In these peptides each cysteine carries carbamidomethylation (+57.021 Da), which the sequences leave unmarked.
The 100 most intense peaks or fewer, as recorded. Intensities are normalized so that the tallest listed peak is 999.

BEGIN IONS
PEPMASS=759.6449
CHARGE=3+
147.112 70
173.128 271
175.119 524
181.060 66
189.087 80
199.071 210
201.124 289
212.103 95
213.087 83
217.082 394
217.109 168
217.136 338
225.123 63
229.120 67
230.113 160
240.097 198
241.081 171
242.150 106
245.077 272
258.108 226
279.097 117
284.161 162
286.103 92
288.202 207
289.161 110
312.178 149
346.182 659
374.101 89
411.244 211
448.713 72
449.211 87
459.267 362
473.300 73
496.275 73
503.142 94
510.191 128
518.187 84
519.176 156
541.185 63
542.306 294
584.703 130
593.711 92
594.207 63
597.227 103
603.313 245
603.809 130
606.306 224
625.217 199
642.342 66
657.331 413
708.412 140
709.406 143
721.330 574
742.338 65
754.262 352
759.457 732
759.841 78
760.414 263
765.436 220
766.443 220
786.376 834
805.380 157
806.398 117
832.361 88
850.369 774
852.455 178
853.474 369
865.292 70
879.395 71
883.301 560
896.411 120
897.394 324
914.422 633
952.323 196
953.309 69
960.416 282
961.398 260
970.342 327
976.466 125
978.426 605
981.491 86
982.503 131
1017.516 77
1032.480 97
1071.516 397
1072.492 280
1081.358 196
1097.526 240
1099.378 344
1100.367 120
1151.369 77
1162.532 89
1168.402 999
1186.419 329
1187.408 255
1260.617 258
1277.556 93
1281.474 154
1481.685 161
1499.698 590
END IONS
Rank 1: DEENHEESESLQEDM(+15.99)LGNR
ID confidence: 99%
Mods: oxidation on M15
Molecular formula: C88H137N27O42S
Calculated monoisotopic mass: 2275.9135 Da
Error: -0.3 ppm
Backbone bonds with an ion: 15 of 18
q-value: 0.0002
Protein: Cell division cycle and apoptosis regulator protein 1 (CCAR1, Q8IX12)
Protein positions: 985-1003
Taxon: Homo sapiens
Neutral mass: 2275.913 Da
Peak labels: 1168.40 (b10-H2O); 786.38 (y7-CH4SO); 850.37 (y7); 346.18 (y3); 978.43 (y8); 721.33 (y6); 883.30 (b7); 175.12 (y1); 657.33 (y6-CH4SO); 217.08 (a2); 459.27 (y4); 754.26 (b6); 1099.38 (b9); 1186.42 (b10); 970.34 (b8); 542.31 (y5-CH4SO); 201.12 (int SL); 960.42 (y8-H2O); 245.08 (b2); 173.13 (int SL-CO); 961.40 (y8-NH3); 258.11 (int QE); 606.31 (y5); 625.22 (b5); 240.10 (int QE-H2O); 1081.36 (b9-H2O); 952.32 (b8-H2O); 230.11 (int QE-CO); 1281.47 (b11-H2O); 584.70 (b10-H2O++); 510.19 (int EENH); 289.16 (y2); 242.15 (int LQ); 597.23 (a5); 593.71 (b10++); 832.36 (y7-H2O); 865.29 (b7-H2O); 953.31 (b8-NH3); 541.19 (b9-H2O++)

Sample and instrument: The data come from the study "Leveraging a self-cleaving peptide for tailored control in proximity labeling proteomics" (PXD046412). Biological source: Homo sapiens. Recorded for this sample: material: cells; extract: streptavidin pull-down of biotinylated proteins. The proteins were cleaved with trypsin. Acquired on Q Exactive HF. These are deconvoluted peaks, so an ion of higher charge, the precursor included, can appear at its 1+ m/z.